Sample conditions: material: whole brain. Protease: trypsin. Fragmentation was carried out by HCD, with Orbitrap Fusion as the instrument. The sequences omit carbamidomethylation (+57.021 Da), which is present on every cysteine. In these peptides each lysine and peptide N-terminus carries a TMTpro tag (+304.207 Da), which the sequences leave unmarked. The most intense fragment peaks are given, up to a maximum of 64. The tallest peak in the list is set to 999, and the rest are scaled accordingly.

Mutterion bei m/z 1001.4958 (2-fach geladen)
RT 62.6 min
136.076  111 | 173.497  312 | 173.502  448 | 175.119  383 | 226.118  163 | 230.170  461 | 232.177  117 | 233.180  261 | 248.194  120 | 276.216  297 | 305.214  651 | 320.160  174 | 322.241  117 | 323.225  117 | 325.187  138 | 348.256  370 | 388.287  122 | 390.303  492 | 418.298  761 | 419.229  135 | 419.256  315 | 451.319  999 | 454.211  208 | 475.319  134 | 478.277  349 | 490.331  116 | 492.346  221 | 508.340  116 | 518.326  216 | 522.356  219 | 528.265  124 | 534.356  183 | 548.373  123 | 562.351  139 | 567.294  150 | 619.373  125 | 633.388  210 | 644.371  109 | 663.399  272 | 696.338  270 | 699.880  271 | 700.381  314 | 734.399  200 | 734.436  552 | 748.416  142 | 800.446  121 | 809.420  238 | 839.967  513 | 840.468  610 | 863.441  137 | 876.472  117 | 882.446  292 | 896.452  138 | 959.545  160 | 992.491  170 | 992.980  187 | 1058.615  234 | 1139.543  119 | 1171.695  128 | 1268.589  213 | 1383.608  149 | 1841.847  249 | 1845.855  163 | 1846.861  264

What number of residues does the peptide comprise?
15 residues in total.

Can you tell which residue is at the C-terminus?
Arginine (R)

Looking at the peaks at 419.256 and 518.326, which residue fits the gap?
The gap comes to 99.070. The residue that fits is valine (V), residue mass 99.068.

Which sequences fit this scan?
* NVTDEQEGFAEGFVR	confident

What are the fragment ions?
- 175.119: y1+
- 305.214: tag ion
- 419.256: b1+
- 478.277: y4+
- 490.331: a2+
- 518.326: b2+
- 619.373: b3+
- 734.399: b4+
- 863.441: b5+
- 882.446: y8+
- 992.491: precursor-H2O++
- 992.980: precursor-NH3++
- 1139.543: y10+
- 1268.589: y11+
- 1383.608: y12+

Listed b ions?
b1, b2, b3, b4 and b5.

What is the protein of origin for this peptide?
Transcription factor Jun (Jun, P17325), residues 102 to 116.

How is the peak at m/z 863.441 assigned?
m/z 863.441 is due to b5+, that is, the first 5 residues (NVTDE), charge 1+.

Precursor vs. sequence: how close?
Taking 1001.4955 as the calculated m/z, the error equals +0.3 ppm.